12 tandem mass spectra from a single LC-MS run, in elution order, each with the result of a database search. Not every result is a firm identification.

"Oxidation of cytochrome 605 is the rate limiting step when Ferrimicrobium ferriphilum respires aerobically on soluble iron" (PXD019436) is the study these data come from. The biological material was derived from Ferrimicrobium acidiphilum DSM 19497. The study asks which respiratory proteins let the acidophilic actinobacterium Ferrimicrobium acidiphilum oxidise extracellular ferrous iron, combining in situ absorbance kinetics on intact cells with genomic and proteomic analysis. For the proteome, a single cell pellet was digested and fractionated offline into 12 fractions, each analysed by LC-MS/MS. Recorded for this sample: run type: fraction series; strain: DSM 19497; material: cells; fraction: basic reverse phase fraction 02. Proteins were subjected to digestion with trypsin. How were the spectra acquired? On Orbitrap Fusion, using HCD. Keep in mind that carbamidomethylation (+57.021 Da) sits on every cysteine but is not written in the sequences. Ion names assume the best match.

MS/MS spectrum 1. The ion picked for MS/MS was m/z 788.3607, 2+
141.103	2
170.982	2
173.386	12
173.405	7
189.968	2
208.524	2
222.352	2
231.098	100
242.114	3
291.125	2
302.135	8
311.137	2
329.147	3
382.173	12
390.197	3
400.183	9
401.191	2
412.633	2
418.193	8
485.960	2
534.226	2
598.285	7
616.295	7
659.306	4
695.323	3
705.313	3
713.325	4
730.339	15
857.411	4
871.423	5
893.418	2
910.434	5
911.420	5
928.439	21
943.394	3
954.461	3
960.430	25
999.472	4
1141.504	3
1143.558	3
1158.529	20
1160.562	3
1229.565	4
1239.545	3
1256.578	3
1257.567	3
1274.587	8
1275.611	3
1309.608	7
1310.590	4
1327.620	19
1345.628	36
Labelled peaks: 231.098 [y2] | 1345.628 [b15] | 960.430 [y10] | 1158.529 [y12] | 1327.620 [b15-H2O] | 400.183 [b5-H2O] | 1274.587 [b14] | 302.135 [y3] | 418.193 [b5] | 616.295 [b7] | 598.285 [b7-H2O] | 871.423 [b10] | 1229.565 [y13] | 1257.567 [b14-NH3] | 943.394 [y10-NH3] | 242.114 [b3-H2O] | 329.147 [b4-H2O] | 390.197 [a5] | 954.461 [b11-H2O] | 1256.578 [b14-H2O] | 1141.504 [y12-NH3]
Assignment: TSASAPTPSATSTNAPD - 90%
Matched intensity: 65%
Protein match: Oligopeptide-binding protein AppA (appA1, A0A0D8FR19)
Peptide ends: one end was not made by the enzyme

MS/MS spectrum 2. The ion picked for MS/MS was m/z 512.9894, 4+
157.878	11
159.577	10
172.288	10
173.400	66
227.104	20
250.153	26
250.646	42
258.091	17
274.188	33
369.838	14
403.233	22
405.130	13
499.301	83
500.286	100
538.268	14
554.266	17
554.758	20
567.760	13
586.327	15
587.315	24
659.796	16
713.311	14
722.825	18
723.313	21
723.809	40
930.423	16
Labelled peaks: 500.286 [y4] | 250.646 [y4++] | 274.188 [y2] | 587.315 [y5] | 403.233 [y3] | 723.313 [b13-NH3++] | 722.825 [b13-H2O++] | 659.796 [b11++]
Assignment: KKDNYPCPEADGSSPQ(deam)VR - 85%
Matched intensity: 40%
Protein match: Peptidyl-prolyl cis-trans isomerase (ppiB, A0A0D8FWD5)

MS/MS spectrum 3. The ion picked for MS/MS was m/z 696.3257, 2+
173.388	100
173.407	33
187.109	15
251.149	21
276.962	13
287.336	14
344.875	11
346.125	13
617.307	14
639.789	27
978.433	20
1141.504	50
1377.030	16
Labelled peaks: 1141.504 [y9] | 639.789 [y10++] | 251.149 [b2] | 978.433 [y8]
Assignment: LHYEDSQ(deam)TLER - 80%

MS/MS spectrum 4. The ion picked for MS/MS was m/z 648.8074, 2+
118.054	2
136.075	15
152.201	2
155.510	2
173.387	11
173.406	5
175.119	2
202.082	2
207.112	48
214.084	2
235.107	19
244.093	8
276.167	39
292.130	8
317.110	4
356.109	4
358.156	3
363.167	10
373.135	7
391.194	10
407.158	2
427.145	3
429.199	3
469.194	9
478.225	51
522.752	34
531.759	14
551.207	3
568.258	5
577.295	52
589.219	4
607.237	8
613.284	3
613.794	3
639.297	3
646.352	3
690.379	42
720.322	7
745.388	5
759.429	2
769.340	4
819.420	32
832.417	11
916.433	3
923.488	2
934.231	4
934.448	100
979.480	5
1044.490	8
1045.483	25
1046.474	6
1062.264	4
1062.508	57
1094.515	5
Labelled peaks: 934.448 [y8] | 1062.508 [y9] | 577.295 [y5] | 478.225 [y4] | 207.112 [a2] | 690.379 [y6] | 276.167 [y2] | 522.752 [y9-H2O++] | 819.420 [y7] | 1045.483 [y9-NH3] | 235.107 [b2] | 136.075 [immonium Y] | 531.759 [y9++] | 363.167 [b3] | 391.194 [y3] | 607.237 [b5] | 1044.490 [y9-H2O] | 244.093 [int. QN(deam)] | 292.130 [int. YQ] | 720.322 [b6] | 373.135 [int. QN(deam)Q(deam)] | 916.433 [y8-H2O] | 613.284 [y10++] | 407.158 [int. YQN(deam)] | 175.119 [y1]
Assignment: AYQN(deam)Q(deam)LVSDTR - 99%
Matched intensity: 84%
Protein match: Foldase protein PrsA (prsA, A0A0D8FUV8)

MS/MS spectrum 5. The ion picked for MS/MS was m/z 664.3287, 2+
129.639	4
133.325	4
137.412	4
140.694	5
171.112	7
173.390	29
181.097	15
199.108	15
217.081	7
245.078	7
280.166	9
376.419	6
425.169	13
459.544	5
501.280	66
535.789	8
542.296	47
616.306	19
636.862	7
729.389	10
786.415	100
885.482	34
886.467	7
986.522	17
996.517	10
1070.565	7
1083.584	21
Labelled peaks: 786.415 [y7] | 501.280 [y4] | 542.296 [y10++] | 885.482 [y8] | 1083.584 [y10] | 616.306 [y5] | 986.522 [y9] | 199.108 [int. PT] | 181.097 [int. PT-H2O] | 425.169 [b4-H2O] | 729.389 [y6] | 217.081 [a2] | 245.078 [b2] | 171.112 [int. GL]
Assignment: DEPTVGLDPQTR - 99%
Matched intensity: 78%
Protein match: Daunorubicin/doxorubicin resistance ATP-binding protein DrrA (drrA3, A0A0D8FR01)
Peptide ends: one end was not made by the enzyme

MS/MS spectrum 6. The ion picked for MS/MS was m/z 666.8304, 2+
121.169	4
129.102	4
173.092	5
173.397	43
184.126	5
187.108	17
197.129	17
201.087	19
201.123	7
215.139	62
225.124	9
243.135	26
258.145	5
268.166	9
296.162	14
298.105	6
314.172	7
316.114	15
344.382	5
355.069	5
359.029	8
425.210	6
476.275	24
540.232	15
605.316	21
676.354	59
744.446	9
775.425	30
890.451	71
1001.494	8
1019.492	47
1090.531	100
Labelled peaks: 1090.531 [y10] | 890.451 [y8] | 215.139 [a2] | 676.354 [y6] | 1019.492 [y9] | 775.425 [y7] | 243.135 [b2] | 476.275 [y4] | 605.316 [y5] | 201.087 [int. AE] | 316.114 [int. AEN(deam)] | 540.232 [b5-H2O] | 296.162 [b3-H2O] | 225.124 [b2-H2O] | 314.172 [b3] | 201.123 [int. SL] | 425.210 [b4-H2O] | 298.105 [int. AEN(deam)-H2O] | 173.092 [int. AE-CO] | 258.145 [y2-H2O] | 129.102 [y1-H2O]
Assignment: ELAEN(deam)VAESLEK - 99%
Matched intensity: 81%
Protein match: Single-stranded DNA-binding protein (ssb, A0A0D8FW67)

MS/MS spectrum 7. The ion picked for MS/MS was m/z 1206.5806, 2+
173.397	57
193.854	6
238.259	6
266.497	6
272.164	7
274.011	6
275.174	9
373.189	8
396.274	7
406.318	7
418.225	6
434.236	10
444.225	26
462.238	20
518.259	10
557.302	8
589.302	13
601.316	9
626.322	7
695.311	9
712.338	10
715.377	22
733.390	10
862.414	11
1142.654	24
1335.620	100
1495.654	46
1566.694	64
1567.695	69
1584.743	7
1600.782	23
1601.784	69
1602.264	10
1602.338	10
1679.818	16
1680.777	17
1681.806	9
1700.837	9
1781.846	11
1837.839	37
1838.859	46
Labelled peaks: 1335.620 [y14] | 1567.695 [y16 isotope] | 1566.694 [y16] | 1495.654 [y15] | 1837.839 [y19] | 444.225 [b5-H2O] | 715.377 [b8-H2O] | 462.238 [b5] | 589.302 [y7] | 862.414 [y9] | 518.259 [y6] | 733.390 [b8] | 275.174 [y3] | 557.302 [b6-H2O] | 373.189 [b4-H2O] | 272.164 [int. IGT]
Assignment: SVFGAIGTIACPSSTTCLAGGQ(deam)GAK - 85%
Matched intensity: 54%
Protein match: Ycf48-like protein (hcf1361, A0A0D8FWB3)

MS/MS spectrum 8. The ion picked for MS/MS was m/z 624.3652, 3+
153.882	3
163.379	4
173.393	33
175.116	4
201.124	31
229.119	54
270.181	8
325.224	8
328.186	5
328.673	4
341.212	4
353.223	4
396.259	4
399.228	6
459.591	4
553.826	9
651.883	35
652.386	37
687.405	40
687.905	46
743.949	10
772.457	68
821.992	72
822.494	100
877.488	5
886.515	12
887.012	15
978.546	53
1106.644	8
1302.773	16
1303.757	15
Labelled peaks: 822.494 [y15++ isotope] | 821.992 [y15++] | 772.457 [y14++] | 229.119 [b2] | 978.546 [y8] | 687.905 [y12++ isotope] | 687.405 [y12++] | 652.386 [y11++ isotope] | 651.883 [y11++] | 201.124 [a2] | 1302.773 [y11] | 887.012 [y16++ isotope] | 886.515 [y16++] | 743.949 [y13++] | 553.826 [y9++] | 325.224 [int. PVK] | 1106.644 [y9] | 270.181 [int. VGI] | 399.228 [int. EVGI] | 328.186 [b3] | 175.116 [y1] | 341.212 [y5++]
Assignment: VEVGIAPVKPAEFVIFR - 99%
Matched intensity: 90%
Protein match: Phage tail sheath protein (FEAC_28460, A0A0D8FR14)
Peptide ends: one end was not made by the enzyme

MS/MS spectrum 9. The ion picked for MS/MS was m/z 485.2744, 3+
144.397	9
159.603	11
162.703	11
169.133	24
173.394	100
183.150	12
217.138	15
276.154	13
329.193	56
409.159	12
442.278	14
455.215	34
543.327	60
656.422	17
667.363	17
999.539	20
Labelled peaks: 543.327 [y5] | 329.193 [y3] | 455.215 [int. PIED] | 999.539 [y9] | 667.363 [int. PIEDVL] | 656.422 [y6] | 217.138 [a2] | 442.278 [y4]
Assignment: LMPIEDVLTIPGR - 90%
Matched intensity: 55%
Protein match: Elongation factor Tu (tuf, A0A0D8FWX0)
Peptide ends: one end was not made by the enzyme

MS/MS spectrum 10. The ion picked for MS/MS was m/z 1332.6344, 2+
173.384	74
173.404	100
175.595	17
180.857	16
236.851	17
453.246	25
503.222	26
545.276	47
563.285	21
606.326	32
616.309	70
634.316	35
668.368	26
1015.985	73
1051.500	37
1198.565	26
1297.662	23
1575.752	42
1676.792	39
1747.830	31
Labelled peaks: 1015.985 [y17++] | 616.309 [b7-H2O] | 545.276 [b6-H2O] | 1575.752 [y13] | 1676.792 [y14] | 1051.500 [y18++] | 634.316 [b7] | 606.326 [a7] | 1747.830 [y15] | 1198.565 [y10] | 668.368 [y6] | 1297.662 [y11] | 563.285 [b6]
Assignment: AGGYTIAPWATDYVQW(ox)AELGYTSK - 35%

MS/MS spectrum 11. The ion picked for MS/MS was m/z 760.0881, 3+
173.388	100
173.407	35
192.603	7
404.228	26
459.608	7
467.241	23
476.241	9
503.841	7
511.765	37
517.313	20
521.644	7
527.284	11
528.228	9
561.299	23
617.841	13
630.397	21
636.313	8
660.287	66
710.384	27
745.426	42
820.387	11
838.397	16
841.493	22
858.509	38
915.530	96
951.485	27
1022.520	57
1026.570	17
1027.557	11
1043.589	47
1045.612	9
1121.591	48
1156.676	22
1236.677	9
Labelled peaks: 915.530 [y8] | 1022.520 [b11] | 1121.591 [b12] | 1043.589 [y9] | 745.426 [y6] | 858.509 [y7] | 951.485 [b10] | 404.228 [y3] | 1156.676 [y10] | 630.397 [y5] | 517.313 [y4] | 1026.570 [y9-NH3] | 838.397 [b9] | 820.387 [b9-H2O]
Assignment: VPSTPGDPSIAVLQGIDLITQR as its M+1 isotope - 98%
Matched intensity: 53%
Protein match: Acetophenone carboxylase gamma subunit (apc3, A0A0D8FV97)

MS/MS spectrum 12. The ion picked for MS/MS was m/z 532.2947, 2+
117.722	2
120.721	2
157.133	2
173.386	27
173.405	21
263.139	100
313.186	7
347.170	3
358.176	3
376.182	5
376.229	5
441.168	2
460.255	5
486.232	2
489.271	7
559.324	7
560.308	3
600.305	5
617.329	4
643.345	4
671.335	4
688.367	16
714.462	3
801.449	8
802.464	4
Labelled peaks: 263.139 [y2] | 688.367 [b6] | 801.449 [b7] | 313.186 [b3] | 559.324 [b5] | 489.271 [int. FVEL] | 460.255 [b4] | 671.335 [b6-NH3] | 347.170 [int. AQF] | 157.133 [a2]
Assignment: LAQFVELPF - 99%
Matched intensity: 64%
Protein match: Bacterial extracellular solute-binding protein (FEAC_09250, A0A0D8FVB3)
Peptide ends: one end was not made by the enzyme